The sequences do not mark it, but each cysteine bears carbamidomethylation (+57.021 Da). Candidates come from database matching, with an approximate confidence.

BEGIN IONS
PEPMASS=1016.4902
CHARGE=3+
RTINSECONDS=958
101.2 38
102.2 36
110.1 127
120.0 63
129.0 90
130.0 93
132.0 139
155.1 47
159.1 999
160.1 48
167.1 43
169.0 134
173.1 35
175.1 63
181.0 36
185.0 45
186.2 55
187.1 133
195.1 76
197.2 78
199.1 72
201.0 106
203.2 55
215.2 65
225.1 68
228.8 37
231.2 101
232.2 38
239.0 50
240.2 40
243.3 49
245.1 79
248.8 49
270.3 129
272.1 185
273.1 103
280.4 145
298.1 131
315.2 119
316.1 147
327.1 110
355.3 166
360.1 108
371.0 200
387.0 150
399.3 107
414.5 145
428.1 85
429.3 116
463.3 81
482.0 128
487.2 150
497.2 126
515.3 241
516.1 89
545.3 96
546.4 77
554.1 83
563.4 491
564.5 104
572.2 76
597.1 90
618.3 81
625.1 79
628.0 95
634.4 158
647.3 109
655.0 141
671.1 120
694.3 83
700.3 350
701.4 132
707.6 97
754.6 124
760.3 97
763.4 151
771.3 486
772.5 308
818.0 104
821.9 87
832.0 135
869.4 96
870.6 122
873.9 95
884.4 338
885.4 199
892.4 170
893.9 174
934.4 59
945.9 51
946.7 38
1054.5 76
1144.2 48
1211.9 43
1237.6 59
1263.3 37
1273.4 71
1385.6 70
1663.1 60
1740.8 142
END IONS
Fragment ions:
159.1 → immonium W
563.4 → y4
771.3 → y6
700.3 → y5
884.4 → y7
772.5 → y6 isotope
515.3 → b5
885.4 → y7 isotope
892.4 → b8
634.4 → a6
763.4 → b7
655.0 → b12 2+
832.0 → b15 2+
701.4 → y5 isotope
298.1 → b3-NH3
110.1 → immonium H
497.2 → b5-H2O
870.6 → y14 2+
315.2 → b3
564.5 → y4 isotope
545.3 → y4-H2O
516.1 → b5 isotope
821.9 → y13 2+
694.3 → b13-H2O 2+
572.2 → y9 2+
1385.6 → y11
175.1 → y1
120.0 → immonium F
181.0 → y2 2+
Suggested sequence: KADSIFTEEGETPAWLEQMIAHTTWR (confidence 99%)
Chemical formula: C136H203N35O43S; Theoretical neutral mass: 3046.4495 Da; Explained intensity: 47%; Cleavages seen: 14 of 25; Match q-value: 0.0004; Neutral mass: 3046.449 Da

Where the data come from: Spectral libraries for DIA and PRM assays of viral proteins were also generated. Proteins were proteolysed with trypsin. The instrument was Orbitrap Fusion Lumos. Fragment masses are of low resolution, good to about 0.5 m/z.